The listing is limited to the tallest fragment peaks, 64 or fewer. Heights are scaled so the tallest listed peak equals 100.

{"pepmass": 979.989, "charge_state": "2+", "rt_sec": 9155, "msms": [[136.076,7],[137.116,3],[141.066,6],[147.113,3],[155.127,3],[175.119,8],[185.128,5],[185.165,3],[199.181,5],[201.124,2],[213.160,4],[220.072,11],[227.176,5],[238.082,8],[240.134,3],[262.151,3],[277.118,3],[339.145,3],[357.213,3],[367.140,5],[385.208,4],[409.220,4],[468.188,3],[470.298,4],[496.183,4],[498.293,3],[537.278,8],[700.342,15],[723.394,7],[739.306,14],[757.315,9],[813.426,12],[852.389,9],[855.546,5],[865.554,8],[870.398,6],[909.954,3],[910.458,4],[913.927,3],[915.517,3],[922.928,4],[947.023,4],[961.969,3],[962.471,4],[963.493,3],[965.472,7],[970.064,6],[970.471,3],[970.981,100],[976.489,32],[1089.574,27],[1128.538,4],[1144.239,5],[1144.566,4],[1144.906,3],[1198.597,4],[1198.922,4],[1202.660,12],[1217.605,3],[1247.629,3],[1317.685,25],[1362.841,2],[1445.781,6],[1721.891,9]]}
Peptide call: not identified

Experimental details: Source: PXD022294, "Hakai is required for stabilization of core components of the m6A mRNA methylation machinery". Source organism: Drosophila melanogaster. Recorded for this sample: strain: S2R+; material: cells; silac mix: Hakai knockdown (heavy) vs lacZ control knockdown (light), forward. Digestion protease: trypsin. Peptides were fragmented with HCD and the spectra were recorded on Q Exactive Plus.